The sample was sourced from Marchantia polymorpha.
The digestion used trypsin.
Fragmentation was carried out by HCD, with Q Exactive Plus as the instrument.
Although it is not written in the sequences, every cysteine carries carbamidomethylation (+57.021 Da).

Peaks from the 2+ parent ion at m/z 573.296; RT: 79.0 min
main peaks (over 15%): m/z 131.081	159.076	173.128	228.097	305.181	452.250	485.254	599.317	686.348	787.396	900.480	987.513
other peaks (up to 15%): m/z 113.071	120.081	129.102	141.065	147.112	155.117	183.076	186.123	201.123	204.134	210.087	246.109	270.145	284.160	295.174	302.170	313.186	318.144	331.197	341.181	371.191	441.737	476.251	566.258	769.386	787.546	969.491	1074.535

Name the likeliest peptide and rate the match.
ASSITSFFTGK (99%)

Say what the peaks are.
imm. F (120.08); y1-H2O (129.10); a2 (131.08); b2-H2O (141.07); y1 (147.11); b2 (159.08); int(SI-CO) (173.13); y2-H2O (186.12); int(SI) (201.12); y2 (204.13); b3-H2O (228.10); b3 (246.11); int(SIT-H2O) (284.16); int(SIT) (302.17); y3 (305.18); b4-H2O (341.18); y8-H2O 2+ (441.74); y4 (452.25); y9-H2O 2+ (485.25); y5 (599.32); y6 (686.35); y7-H2O (769.39); y7 (787.40); y8 (900.48); y9 (987.51); y10 (1074.54)